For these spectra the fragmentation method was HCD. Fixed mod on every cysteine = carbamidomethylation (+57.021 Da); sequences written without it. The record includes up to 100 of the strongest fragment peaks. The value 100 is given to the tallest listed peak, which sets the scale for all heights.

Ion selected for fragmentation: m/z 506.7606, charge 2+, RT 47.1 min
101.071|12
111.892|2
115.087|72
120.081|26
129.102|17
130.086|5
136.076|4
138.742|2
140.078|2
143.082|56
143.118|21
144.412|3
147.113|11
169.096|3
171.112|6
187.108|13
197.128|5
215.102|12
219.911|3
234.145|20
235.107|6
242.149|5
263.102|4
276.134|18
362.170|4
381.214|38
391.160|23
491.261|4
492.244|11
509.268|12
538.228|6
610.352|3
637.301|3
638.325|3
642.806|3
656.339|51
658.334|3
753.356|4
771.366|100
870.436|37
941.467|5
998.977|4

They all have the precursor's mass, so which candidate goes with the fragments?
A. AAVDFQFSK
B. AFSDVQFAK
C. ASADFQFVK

A (AAVDFQFSK).

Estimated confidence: very strong
Peak annotations: 771.366 [y6+], 115.087 [a2+], 143.082 [b2+], 656.339 [y5+], 381.214 [y3+], 870.436 [y7+], 120.081 [imm. F], 391.160 [internal DFQ], 143.118 [internal AV-CO], 234.145 [y2+], 276.134 [internal FQ], 129.102 [y1-H2O+], 187.108 [internal VD-CO], 215.102 [internal VD], 101.071 [imm. Q], 509.268 [y4+], 147.113 [y1+], 492.244 [y4-NH3+], 538.228 [internal DFQF], 171.112 [internal AV], 235.107 [internal FS], 242.149 [b3+], 941.467 [y8+], 130.086 [y1-NH3+], 263.102 [internal DF], 753.356 [y6-H2O+], 491.261 [y4-H2O+], 362.170 [internal VDF], 638.325 [y5-H2O+]